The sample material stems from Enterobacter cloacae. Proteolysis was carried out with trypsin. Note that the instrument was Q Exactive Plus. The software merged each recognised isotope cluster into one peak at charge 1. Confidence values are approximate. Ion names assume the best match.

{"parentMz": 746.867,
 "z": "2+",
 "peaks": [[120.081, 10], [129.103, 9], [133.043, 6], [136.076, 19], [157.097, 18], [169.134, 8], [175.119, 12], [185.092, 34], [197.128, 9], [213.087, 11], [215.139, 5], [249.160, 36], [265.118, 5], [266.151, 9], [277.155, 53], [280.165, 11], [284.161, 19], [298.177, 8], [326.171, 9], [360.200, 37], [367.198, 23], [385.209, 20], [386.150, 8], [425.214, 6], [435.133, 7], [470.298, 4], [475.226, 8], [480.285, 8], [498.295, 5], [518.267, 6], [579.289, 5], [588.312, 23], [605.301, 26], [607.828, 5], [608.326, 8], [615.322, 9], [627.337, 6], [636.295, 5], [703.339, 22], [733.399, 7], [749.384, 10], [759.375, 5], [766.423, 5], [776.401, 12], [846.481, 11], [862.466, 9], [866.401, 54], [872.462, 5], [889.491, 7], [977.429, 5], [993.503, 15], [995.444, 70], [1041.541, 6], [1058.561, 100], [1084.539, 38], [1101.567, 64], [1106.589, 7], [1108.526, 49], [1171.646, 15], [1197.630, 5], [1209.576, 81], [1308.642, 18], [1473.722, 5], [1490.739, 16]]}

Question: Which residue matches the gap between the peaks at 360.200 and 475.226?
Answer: They sit 115.026 apart, and that matches aspartate (D) (residue mass 115.027).

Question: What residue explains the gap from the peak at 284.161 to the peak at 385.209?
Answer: It works out to 101.048, which fits threonine (T) (residue mass 101.048).

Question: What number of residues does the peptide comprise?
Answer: It contains 14 residues.

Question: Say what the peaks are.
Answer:
* 175.119 = y1 +R
* 360.200 = y4 +GAG
* 475.226 = y5 +D
* 588.312 = y6 +L
* 703.339 = y7 +D
* 866.401 = y8 +Y
* 995.444 = y9 +E
* 1108.526 = y10 +L
* 1209.576 = y11 +T
* 1308.642 = y12 +V
* 185.092 = b2 +SP
* 284.161 = b3 +V
* 385.209 = b4 +T
* 498.295 = b5 +L
* 627.337 = b6 +E
* 977.429 = y9-18
* 266.151 = b3-18
* 367.198 = b4-18
* 480.285 = b5-18
* 157.097 = a2
* 470.298 = a5
* 169.134 = int PV-28
* 197.128 = int PV
* 215.139 = int TL
* 280.165 = int PVT-18
* 298.177 = int PVT
* 136.076 = Imm-Y

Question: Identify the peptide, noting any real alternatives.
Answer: SPVTLEYDLDGAGR (very high)